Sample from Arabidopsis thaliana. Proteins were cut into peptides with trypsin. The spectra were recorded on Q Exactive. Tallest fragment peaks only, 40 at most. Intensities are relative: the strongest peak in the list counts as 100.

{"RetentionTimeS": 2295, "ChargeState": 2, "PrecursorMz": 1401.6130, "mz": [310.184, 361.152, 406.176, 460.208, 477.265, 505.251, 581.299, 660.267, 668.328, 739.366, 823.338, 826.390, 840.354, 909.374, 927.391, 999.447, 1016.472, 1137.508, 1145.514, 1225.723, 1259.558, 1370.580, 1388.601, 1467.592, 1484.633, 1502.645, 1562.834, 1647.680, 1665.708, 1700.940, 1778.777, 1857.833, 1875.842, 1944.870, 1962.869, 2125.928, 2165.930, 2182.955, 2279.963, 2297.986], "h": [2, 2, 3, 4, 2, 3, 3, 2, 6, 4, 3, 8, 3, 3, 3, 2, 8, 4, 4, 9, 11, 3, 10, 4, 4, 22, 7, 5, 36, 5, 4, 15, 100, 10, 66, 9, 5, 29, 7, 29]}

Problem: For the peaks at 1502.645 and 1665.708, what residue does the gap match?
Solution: The match is tyrosine (Y): gap 163.063, residue mass 163.063.

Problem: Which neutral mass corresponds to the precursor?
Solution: 2801.211 Da [(m/z − 1.00728) × 2].

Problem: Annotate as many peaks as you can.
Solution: 581.299 (y5), 668.328 (y6), 739.366 (y7), 826.390 (y8), 1016.472 (y9), 1145.514 (y10), 1259.558 (y11), 1388.601 (y12), 1502.645 (y13), 1665.708 (y14), 1778.777 (y15), 1875.842 (y16), 1962.869 (y17), 2125.928 (y18), 2182.955 (y19), 2297.986 (y20), 406.176 (b4), 840.354 (b8), 927.391 (b9), 999.447 (y9-NH3), 1370.580 (y12-H2O), 1484.633 (y13-H2O), 1647.680 (y14-H2O), 1857.833 (y16-H2O), 1944.870 (y17-H2O), 2165.930 (y19-NH3), 2279.963 (y20-H2O), 660.267 (b7-NH3), 823.338 (b8-NH3), 909.374 (b9-H2O)

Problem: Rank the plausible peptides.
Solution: YGANVDGYSPIYNENEW(kyn)SASGDVYK - 90%

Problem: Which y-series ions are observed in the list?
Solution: y5, y6, y7, y8, y9, y10, y11, y12, y13, y14, y15, y16, y17, y18, y19 and y20.